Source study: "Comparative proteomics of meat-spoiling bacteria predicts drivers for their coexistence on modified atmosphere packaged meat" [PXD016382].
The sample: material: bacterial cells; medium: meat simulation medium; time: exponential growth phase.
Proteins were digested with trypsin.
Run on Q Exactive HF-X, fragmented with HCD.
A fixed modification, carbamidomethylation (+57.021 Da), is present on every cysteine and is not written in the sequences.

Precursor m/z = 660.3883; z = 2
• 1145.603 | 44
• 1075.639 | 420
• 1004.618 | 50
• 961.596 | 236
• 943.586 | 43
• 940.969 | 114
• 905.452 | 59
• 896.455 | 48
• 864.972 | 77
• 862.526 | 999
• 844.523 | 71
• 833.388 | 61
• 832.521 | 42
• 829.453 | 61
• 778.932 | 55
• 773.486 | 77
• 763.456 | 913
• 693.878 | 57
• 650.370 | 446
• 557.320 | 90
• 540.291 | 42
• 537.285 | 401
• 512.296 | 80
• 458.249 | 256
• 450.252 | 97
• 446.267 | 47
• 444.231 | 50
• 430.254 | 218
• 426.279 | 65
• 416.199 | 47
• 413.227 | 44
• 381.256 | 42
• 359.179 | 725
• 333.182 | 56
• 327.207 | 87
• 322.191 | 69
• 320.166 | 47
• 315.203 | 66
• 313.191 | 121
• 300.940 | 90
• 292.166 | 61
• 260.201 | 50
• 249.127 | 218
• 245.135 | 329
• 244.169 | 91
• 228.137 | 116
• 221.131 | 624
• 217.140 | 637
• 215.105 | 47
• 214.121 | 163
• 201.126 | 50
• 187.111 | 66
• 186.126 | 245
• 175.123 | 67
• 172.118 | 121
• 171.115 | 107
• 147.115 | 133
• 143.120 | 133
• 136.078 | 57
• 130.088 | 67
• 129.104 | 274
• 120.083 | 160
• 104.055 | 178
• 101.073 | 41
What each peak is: 175.123 -> y1+ +R | 322.191 -> y2+ +F | 450.252 -> y3+ +Q | 537.285 -> y4+ +S | 650.370 -> y5+ +L | 763.456 -> y6+ +L | 862.526 -> y7+ +V | 961.596 -> y8+ +V | 1075.639 -> y9+ +N | 245.135 -> b2+ +ML | 359.179 -> b3+ +N | 458.249 -> b4+ +V | 557.320 -> b5+ +V | 943.586 -> y8-H2O+ | 540.291 -> b5-NH3+ | 217.140 -> a2+ | 430.254 -> a4+ | 186.126 -> internal NV-CO | 201.126 -> internal LS | 214.121 -> internal NV | 228.137 -> internal LN | 313.191 -> internal NVV | 327.207 -> internal LNV | 426.279 -> internal LNVV | 101.073 -> imm. Q | 104.055 -> imm. M | 120.083 -> imm. F
Ranked matches:
1. MLNVVLLSQFR (99%)
PTMs: none | Error: +14.3 ppm | Explained intensity: 68% | Backbone bonds with an ion: 9 of 10 | Species: Carnobacterium maltaromaticum